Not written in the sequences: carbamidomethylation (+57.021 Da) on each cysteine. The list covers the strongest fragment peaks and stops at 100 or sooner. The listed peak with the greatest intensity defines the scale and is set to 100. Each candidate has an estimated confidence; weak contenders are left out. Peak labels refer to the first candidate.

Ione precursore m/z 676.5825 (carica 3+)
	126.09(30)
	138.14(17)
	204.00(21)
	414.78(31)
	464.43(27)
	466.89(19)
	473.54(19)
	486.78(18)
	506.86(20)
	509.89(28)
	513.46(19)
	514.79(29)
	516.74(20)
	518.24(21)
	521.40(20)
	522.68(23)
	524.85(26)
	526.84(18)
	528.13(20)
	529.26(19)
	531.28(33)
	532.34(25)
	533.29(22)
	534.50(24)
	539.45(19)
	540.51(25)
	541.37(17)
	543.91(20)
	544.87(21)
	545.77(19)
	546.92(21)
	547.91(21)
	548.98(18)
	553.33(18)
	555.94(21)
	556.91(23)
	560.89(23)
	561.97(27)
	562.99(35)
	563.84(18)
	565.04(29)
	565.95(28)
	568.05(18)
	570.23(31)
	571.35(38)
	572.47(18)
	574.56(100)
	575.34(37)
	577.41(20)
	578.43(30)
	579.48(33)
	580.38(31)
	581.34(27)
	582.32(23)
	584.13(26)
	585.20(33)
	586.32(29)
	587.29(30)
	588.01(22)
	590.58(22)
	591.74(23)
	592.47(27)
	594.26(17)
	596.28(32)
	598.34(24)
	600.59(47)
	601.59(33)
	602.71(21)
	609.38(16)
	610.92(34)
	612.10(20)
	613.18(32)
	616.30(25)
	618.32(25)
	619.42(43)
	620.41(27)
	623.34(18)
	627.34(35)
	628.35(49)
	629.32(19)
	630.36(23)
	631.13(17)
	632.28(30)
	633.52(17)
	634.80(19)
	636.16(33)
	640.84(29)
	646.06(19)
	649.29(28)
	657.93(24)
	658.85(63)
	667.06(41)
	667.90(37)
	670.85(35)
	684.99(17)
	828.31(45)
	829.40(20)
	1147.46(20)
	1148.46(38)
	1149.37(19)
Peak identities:
- y9(2+), 562.99
- y15(3+), 585.20
- y10(2+) or b10-H2O(2+), 591.74
- b10(2+), 600.59
- y5, 630.36
- y11(2+) or b11(2+), 649.29
- prec-H2O(3+), 670.85
- y12(2+), 684.99
- y7, 828.31
- y7 iso1, 829.40
Peptide: CDCSHADGCHPTTGHCR
Conf.: good, 90%
Modifications: only the fixed ones
Mass error: +0.3 ppm
Share of listed intensity explained: 11%
Cleavages seen: 5 of 16
Source protein: Multiple epidermal growth factor-like domains protein 10 (MEGF10, Q96KG7)

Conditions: The sample is from Homo sapiens. The protease used was trypsin. Spectra were acquired by HCD fragmentation; the instrument was Orbitrap Fusion Lumos. Fragment tolerance: 0.5 m/z.